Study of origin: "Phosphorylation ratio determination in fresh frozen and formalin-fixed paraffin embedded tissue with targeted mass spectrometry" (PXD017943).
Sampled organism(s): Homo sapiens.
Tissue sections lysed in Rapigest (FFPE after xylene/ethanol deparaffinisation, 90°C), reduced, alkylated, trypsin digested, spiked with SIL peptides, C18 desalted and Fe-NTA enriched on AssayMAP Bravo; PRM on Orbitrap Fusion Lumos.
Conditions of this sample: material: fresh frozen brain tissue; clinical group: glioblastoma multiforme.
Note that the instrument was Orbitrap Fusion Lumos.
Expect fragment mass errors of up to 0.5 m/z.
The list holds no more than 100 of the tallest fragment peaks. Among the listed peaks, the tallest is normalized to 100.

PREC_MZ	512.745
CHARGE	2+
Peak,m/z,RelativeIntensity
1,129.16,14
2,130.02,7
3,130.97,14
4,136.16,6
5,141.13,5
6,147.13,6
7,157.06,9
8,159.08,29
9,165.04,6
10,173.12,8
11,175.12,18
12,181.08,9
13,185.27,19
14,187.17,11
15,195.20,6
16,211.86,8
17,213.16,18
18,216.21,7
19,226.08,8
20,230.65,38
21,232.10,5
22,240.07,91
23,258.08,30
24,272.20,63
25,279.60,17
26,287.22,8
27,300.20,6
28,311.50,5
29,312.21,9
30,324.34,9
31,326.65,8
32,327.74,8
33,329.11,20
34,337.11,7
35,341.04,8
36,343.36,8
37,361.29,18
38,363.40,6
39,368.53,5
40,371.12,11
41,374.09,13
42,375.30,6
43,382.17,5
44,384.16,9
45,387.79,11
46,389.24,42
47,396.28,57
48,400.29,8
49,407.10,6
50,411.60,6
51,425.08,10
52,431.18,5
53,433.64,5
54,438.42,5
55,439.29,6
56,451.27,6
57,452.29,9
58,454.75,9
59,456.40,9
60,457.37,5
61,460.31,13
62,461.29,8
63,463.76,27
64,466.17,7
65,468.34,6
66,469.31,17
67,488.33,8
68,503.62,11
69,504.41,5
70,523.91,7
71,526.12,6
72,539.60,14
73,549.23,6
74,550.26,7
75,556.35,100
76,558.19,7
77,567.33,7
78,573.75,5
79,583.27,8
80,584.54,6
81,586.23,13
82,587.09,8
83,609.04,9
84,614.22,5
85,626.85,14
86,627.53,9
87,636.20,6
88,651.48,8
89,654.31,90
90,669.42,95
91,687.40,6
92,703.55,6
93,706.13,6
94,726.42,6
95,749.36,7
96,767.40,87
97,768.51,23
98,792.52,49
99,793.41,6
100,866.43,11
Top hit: ASVLSQS[Phospho]PR
Chance of being right: 99%
Not ruled out: none
Chemical formula: C39H70N13O17P
Explained intensity: 48%
Bond coverage: 7 of 8
Organism: Homo sapiens
Order taken from the database: A1-S2
Interpreted peaks:
175.12  y1
272.20  y2
439.29  y3
567.33  y4
654.31  y5
767.40  y6
384.16  y6²⁺
866.43  y7
159.08  b2
258.08  b3
371.12  b4
586.23  b6
157.06  y1-H2O
469.31  y4-H3PO4
549.23  y4-H2O
550.26  y4-NH3
556.35  y5-H3PO4
669.42  y6-H3PO4
749.36  y6-H2O
141.13  b2-H2O
240.07  b3-H2O
463.76  precursor-H3PO4²⁺
503.62  precursor-H2O²⁺